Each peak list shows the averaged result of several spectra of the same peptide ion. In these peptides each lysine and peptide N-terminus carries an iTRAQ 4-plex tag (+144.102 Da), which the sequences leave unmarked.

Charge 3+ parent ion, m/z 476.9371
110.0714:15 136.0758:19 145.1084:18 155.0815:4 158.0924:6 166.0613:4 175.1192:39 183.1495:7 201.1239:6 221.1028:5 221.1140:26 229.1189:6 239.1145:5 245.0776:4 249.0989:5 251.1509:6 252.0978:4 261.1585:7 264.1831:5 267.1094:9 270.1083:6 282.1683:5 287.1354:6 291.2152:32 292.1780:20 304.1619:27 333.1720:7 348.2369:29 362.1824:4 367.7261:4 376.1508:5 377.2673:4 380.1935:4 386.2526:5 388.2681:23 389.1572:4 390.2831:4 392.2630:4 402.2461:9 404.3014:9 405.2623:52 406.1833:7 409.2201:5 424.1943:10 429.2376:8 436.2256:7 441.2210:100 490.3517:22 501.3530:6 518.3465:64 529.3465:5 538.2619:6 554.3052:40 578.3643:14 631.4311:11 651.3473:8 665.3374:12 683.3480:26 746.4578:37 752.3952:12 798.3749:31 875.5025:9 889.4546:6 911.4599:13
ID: FLILDEIHER
Certainty: 99%
Molecular formula: C63[13C]3H105N16[15N]O18
Calculated monoisotopic mass: 1427.7894 Da
Annotated peaks: 110.0714 is H immonium; 145.1084 is tag ion; 158.0924 is y1-NH3+; 175.1192 is y1+; 201.1239 is internal-LD-CO; 221.1140 is y3++; 229.1189 is internal-LD; 239.1145 is internal-HE-CO; 245.0776 is internal-DE; 249.0989 is internal-HE-H2O; 251.1509 is internal-IH; 264.1831 is a1+; 267.1094 is internal-HE; 287.1354 is y2-NH3+; 292.1780 is b1+; 304.1619 is y2+; 333.1720 is y5-H2O++; 362.1824 is internal-EIH-H2O; 377.2673 is a2+; 380.1935 is internal-EIH; 405.2623 is b2+; 424.1943 is y3-NH3+; 441.2210 is y3+; 490.3517 is a3+; 518.3465 is b3+; 554.3052 is y4+; 631.4311 is b4+; 665.3374 is y5-H2O+; 683.3480 is y5+; 746.4578 is b5+; 798.3749 is y6+; 875.5025 is b6+; 911.4599 is y7+

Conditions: Biological source: Plasmodium falciparum. Tandem mass spectra were obtained by HCD.